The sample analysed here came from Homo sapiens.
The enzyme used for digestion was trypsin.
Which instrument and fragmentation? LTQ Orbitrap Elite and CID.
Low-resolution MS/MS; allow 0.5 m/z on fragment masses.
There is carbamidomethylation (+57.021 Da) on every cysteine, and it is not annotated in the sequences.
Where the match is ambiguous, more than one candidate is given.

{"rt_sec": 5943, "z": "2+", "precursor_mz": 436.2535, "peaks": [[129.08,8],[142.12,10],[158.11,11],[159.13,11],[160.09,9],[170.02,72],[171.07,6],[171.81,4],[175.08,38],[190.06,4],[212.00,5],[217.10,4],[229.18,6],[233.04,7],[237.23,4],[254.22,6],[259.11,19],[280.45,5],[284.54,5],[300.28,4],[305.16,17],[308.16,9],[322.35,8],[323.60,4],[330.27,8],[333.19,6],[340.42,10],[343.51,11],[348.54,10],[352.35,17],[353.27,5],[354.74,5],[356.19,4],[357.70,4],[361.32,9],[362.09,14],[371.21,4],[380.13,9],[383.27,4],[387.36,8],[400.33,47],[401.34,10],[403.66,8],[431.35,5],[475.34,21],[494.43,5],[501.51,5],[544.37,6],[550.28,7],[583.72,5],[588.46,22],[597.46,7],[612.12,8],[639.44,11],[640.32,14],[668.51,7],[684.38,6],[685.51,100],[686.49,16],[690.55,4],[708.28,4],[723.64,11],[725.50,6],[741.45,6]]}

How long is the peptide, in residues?
Its length is 7 residues.

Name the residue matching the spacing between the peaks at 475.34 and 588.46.
Spacing 113.12 -> leucine or isoleucine (L/I), residue mass 113.08.

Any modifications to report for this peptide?
None.

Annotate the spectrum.
y3 +TLK	361.32
y4 +N	475.34
y5 +I	588.46
y6 +P	685.51
y6++	343.51
b6	725.50
y1-H2O	129.08
y6-NH3	668.51
b4-NH3	494.43
y6 13C	686.49

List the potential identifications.
WPINTLK
Conf.: almost certain, 99%

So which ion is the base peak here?
At m/z 685.51: y6, corresponding to the last 6 residues (PINTLK), charge 1+.

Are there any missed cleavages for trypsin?
Missed cleavages: none.